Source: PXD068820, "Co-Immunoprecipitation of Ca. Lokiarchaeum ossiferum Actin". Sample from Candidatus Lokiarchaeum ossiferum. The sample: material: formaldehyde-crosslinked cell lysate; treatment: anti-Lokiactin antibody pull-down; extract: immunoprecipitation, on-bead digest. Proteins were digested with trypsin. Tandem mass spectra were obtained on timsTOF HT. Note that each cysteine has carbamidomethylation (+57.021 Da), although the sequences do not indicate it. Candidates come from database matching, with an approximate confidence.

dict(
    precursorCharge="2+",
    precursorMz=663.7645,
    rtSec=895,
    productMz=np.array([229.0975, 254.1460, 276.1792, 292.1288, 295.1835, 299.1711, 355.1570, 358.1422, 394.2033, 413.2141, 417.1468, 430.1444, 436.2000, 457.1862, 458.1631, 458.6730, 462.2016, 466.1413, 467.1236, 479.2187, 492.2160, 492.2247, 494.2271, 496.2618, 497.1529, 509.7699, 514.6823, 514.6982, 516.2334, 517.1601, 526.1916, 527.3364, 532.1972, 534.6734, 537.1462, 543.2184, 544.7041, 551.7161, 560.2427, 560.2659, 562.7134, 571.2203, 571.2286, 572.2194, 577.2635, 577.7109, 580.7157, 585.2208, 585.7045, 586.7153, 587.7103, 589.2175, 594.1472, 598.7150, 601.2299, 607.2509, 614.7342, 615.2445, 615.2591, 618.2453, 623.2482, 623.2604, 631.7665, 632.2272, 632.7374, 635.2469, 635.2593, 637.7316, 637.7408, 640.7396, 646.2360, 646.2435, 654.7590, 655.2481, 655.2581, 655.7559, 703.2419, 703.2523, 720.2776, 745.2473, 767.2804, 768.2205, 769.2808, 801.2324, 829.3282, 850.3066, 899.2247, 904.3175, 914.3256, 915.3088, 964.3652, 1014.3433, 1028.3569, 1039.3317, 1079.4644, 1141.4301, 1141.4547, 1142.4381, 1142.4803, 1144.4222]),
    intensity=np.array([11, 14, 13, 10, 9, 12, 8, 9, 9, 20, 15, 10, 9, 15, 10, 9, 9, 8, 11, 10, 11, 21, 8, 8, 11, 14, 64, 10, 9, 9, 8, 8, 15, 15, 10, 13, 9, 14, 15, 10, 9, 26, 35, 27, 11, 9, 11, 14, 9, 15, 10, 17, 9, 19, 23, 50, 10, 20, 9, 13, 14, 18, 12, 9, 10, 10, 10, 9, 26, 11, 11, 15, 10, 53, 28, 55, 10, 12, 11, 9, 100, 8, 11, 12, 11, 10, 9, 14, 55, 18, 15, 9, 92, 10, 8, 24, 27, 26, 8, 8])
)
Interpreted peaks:
299.1711: b3
413.2141: b4
492.2247: y5
514.6823: y9++
537.1462: int NM[+15.9949]CD
543.2184: b5-NH3
560.2427: b5
562.7134: y10-NH3++
571.2286: y10++
607.2509: y6
631.7665: parent-CH4SO++
635.2593: y11++
654.7590: parent-H2O++
655.2481: parent-NH3++
655.7559: parent-NH3++ M+1
703.2523: b6-NH3
720.2776: b6
767.2804: y7
914.3256: y8
964.3652: y9-CH4SO
1028.3569: y9
1141.4547: y10
Candidate: GQLNM[+15.9949]CDGCGAK
Confidence in the match: 0.99
Precursor mass error: -1.4 ppm
Bond coverage: 7 of 11
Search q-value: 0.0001
Source protein: Uncharacterized protein (NEF87_004536, A0ABY6HXJ6)
Protein positions: 32-43
Taxon: Candidatus Lokiarchaeum
Precursor neutral mass: 1325.514 Da
Order taken from the database: G8-K12